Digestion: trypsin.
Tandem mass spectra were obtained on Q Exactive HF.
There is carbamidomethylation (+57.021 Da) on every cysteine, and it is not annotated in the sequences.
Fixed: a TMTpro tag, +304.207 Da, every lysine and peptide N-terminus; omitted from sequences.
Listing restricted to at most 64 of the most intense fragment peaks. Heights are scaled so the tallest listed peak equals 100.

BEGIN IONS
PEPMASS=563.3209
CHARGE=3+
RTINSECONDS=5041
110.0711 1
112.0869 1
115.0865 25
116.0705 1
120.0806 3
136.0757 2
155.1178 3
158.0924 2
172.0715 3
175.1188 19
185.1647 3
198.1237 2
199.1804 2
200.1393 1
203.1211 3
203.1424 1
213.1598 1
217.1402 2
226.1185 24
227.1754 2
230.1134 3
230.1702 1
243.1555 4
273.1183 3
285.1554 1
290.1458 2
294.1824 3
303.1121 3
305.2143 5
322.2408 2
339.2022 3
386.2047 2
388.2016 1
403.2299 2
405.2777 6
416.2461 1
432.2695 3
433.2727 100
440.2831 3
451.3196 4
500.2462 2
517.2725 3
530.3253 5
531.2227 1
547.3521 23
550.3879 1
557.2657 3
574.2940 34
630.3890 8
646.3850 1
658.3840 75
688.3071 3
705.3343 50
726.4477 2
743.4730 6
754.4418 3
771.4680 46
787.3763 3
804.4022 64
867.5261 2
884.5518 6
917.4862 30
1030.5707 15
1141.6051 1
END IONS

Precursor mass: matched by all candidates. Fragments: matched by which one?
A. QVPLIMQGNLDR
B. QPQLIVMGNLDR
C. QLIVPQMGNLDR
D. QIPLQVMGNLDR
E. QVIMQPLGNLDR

B; QPQLIVMGNLDR. Match counts for b and y ions: 6 for A, 14 for B, 7 for C, 9 for D and 6 for E.

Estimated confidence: almost certain, 99%
Annotation: 175.1188 (y1), 290.1458 (y2), 403.2299 (y3), 517.2725 (y4), 574.2940 (y5), 705.3343 (y6), 804.4022 (y7), 917.4862 (y8), 1030.5707 (y9), 433.2727 (b1), 530.3253 (b2), 658.3840 (b3), 771.4680 (b4), 884.5518 (b5), 158.0924 (y1-NH3), 273.1183 (y2-NH3), 386.2047 (y3-NH3), 500.2462 (y4-NH3), 557.2657 (y5-NH3), 688.3071 (y6-NH3), 787.3763 (y7-NH3), 1141.6051 (y10-NH3), 754.4418 (b4-NH3), 867.5261 (b5-NH3), 405.2777 (a1), 630.3890 (a3), 743.4730 (a4), 172.0715 (int(GN)), 185.1647 (int(IV-CO)), 198.1237 (int(PQ-CO)), 199.1804 (int(LI-CO)), 213.1598 (int(IV)), 226.1185 (int(PQ)), 227.1754 (int(LI)), 285.1554 (int(GNL)), 303.1121 (int(MGN)), 339.2022 (int(PQL)), 112.0869 (immonium R-NH3), 305.2143 (intact tag)